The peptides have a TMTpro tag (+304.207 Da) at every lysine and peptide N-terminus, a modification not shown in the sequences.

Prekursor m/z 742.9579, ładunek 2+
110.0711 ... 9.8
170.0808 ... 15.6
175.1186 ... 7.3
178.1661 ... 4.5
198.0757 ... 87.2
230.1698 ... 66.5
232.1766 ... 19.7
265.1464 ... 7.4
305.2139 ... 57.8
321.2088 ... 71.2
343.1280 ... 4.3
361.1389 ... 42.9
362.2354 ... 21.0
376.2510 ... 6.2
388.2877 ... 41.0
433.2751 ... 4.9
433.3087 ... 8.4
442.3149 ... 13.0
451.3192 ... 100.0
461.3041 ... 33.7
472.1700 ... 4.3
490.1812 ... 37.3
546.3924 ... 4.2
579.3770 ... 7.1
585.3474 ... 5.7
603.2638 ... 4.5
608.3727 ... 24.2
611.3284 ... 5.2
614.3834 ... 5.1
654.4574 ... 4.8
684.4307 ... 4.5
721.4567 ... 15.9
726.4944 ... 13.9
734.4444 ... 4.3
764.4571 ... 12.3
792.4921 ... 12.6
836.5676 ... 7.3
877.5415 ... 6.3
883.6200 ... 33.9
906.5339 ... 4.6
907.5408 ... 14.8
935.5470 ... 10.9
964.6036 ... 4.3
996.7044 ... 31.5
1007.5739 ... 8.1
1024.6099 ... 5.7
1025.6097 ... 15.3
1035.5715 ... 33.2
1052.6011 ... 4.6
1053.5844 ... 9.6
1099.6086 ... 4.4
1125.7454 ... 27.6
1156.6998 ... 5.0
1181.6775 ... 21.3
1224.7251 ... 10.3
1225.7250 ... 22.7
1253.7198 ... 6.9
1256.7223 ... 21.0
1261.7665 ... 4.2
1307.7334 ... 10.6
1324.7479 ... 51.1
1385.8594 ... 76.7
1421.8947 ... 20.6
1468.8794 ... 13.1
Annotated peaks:
305.2139 → tag ion
362.2354 → b1+
433.3087 → a2+
451.3192 → y1+
461.3041 → b2+
579.3770 → y2+
608.3727 → b3+
721.4567 → b4+
734.4444 → parent-NH3++
764.4571 → y4+
792.4921 → b5+
877.5415 → y5+
906.5339 → b6+
1007.5739 → y6-NH3+
1024.6099 → y6+
ID: GVFLANQK (confidence 0.99)
Modified residues: only the fixed ones; Chemical formula: C56[13C]14H115N13[15N]4O17; Theoretical neutral mass: 1483.9008 Da; Matched intensity: 25%; Cleavages seen: 7 of 7; Protein: VPS10 domain-containing receptor SorCS2 (Sorcs2, Q9EPR5); Protein's organism: Mus musculus; Measured neutral mass: 1483.901 Da

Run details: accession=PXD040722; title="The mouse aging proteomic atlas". The sample material stems from Mus musculus. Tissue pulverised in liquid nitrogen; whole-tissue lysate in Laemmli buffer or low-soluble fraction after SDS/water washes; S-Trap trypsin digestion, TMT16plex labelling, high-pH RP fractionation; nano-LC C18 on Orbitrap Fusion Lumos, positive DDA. Conditions of this sample: strain: C57BL/6J; genotype: wild type; mixed in run: ages 6, 15, 24 and 30 months. The peptides come from proteins digested with trypsin. Mass spectrometer: Orbitrap Fusion Lumos.